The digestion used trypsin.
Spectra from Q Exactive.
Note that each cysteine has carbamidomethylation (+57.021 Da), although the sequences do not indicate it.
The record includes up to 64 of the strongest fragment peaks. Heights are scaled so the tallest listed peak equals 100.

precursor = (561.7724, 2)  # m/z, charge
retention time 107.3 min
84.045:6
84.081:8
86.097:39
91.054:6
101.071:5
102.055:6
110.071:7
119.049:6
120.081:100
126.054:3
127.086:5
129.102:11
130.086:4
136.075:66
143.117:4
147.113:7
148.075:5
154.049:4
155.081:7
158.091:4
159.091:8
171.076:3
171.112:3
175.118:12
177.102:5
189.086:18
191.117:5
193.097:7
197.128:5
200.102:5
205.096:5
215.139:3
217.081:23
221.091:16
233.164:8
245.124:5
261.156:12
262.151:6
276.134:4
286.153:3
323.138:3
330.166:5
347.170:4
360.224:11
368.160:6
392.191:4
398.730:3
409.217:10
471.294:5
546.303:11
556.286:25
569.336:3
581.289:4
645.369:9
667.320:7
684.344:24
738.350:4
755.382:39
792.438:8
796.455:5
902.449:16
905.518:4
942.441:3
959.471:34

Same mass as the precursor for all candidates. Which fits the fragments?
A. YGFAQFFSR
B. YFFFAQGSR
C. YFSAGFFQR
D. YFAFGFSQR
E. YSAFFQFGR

A
A count of matched b and y ions gives 10 for A, 3 for B, 2 for C, 2 for D and 2 for E.

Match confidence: near certain
Fragment assignments: 84.05: imm. Q-NH3, 101.07: imm. Q, 120.08: imm. F, 136.08: imm. Y, 158.09: y(1)-NH3, 175.12: y(1), 177.10: int(GF-CO), 193.10: a(2), 200.10: int(AQ), 205.10: int(GF), 221.09: b(2), 245.12: y(2)-NH3, 262.15: y(2), 276.13: int(QF), 347.17: int(FAQ), 368.16: b(3), 392.19: y(3)-NH3, 409.22: y(3), 556.29: y(4), 667.32: y(5)-NH3, 684.34: y(5), 738.35: y(6)-NH3, 755.38: y(6), 902.45: y(7), 942.44: y(8)-NH3, 959.47: y(8)